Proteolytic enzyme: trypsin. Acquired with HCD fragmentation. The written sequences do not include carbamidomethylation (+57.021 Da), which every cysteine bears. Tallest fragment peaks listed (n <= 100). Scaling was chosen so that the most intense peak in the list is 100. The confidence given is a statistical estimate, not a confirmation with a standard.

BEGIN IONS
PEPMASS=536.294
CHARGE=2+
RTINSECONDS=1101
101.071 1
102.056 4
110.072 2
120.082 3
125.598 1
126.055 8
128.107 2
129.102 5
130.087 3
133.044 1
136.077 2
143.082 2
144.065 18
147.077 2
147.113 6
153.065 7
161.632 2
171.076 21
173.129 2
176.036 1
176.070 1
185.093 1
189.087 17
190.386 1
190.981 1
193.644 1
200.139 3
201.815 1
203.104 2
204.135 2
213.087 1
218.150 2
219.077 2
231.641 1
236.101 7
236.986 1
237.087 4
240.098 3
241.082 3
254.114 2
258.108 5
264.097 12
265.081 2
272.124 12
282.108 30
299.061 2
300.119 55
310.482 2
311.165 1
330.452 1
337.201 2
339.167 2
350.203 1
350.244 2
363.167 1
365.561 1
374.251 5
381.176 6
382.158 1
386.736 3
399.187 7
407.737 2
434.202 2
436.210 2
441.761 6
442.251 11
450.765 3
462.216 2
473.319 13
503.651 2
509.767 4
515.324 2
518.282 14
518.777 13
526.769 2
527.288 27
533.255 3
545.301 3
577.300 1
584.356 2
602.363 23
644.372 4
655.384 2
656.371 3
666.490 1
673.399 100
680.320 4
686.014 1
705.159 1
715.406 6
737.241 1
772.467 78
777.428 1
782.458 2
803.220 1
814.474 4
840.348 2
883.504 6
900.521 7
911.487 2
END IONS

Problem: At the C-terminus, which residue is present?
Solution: K, lysine.

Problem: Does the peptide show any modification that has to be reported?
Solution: Yes, the following: acetylation on the N-terminus.

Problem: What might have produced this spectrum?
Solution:
- [Acetyl]-EQVAEVRAK - 99%

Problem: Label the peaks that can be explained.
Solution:
y1+: 147.113
y2+: 218.150
y3+: 374.251
y4+: 473.319
y5+: 602.363
y6+: 673.399
y6++: 337.201
y7+: 772.467
y7++: 386.736
y8+: 900.521
y8++: 450.765
b2+: 300.119
b3+: 399.187
y1-H2O+: 129.102
y1-NH3+: 130.087
y2-H2O+: 200.139
y5-H2O+: 584.356
y6-H2O+: 655.384
y6-NH3+: 656.371
y8-NH3+: 883.504
y8-H2O++: 441.761
y8-NH3++: 442.251
b2-H2O+: 282.108
b3-H2O+: 381.176
b3-NH3+: 382.158
b6-H2O+: 680.320
a1+: 144.065
a2+: 272.124
p-H2O++: 527.288
Imm-Q: 101.071
Imm-E: 102.056

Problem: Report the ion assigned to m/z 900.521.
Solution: At m/z 900.521 the ion is y8+, which denotes the last 8 residues (QVAEVRAK), charge 1+.

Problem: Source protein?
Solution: Apolipoprotein E (APOE, P02649), residues 252 to 260.

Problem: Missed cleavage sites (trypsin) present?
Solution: The count is 1, after R7.